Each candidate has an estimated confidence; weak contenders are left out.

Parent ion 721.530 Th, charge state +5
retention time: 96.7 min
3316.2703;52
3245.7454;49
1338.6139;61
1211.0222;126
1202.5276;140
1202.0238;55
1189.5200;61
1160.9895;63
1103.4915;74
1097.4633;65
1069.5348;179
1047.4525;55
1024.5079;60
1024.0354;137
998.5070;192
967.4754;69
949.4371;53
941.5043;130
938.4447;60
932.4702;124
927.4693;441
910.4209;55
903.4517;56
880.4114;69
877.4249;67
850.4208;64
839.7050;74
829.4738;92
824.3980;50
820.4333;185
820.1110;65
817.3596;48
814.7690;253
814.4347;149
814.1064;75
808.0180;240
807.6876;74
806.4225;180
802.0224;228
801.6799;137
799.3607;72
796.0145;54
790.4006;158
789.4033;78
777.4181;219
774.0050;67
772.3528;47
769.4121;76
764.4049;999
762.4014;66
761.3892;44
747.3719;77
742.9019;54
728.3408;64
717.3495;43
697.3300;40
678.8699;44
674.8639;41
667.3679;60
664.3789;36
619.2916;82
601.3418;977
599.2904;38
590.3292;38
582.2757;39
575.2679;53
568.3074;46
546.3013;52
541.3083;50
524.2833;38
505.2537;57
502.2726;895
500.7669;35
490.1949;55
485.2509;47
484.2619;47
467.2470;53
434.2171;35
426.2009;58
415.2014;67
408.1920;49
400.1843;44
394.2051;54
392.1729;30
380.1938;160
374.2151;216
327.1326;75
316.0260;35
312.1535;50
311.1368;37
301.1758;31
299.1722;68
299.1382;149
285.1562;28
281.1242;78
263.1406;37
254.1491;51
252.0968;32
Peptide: IDGNLDYRDHEKDQMTC(cam)LDTLAAYYVQQAR selected as M+1 (0.45) or IDGNLDYRDHEKDQ(deam)MTC(cam)LDTLAAYYVQQAR (0.40) or none of these (0.15)
Organism: Homo sapiens; Measured neutral mass: 3602.614 Da (M+1 peak)
Assignments under the best match: YV internal at 263.1406 | GNL internal at 285.1562 | YY-CO internal at 299.1382 | y5^2+ at 301.1758 | YY internal at 327.1326 | y3 at 374.2151 | b4 at 400.1843 | YYV internal at 426.2009 | y4-H2O at 484.2619 | y4-NH3 at 485.2509 | TC(cam)LD internal at 490.1949 | y4 at 502.2726 | y5 at 601.3418 | y6-NH3 at 747.3719 | y6 at 764.4049 | b19^3+ at 774.0050 | b20^3+ at 807.6876 | b20^3+ iso1 at 808.0180 | y7 at 927.4693 | y8 at 998.5070 | y9 at 1069.5348 | b20-H2O^2+ at 1202.0238 | b20-H2O^2+ iso1 at 1202.5276 | b20^2+ at 1211.0222 | b23^2+ at 1338.6139

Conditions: Organism of origin: Homo sapiens. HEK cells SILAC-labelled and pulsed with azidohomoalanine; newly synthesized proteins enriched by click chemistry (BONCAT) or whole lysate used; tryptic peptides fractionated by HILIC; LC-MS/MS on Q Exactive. Conditions of this sample: material: cultured cells; fraction: HILIC fraction 14. Peptides were generated by digestion with trypsin. Ion dissociation was performed by HCD.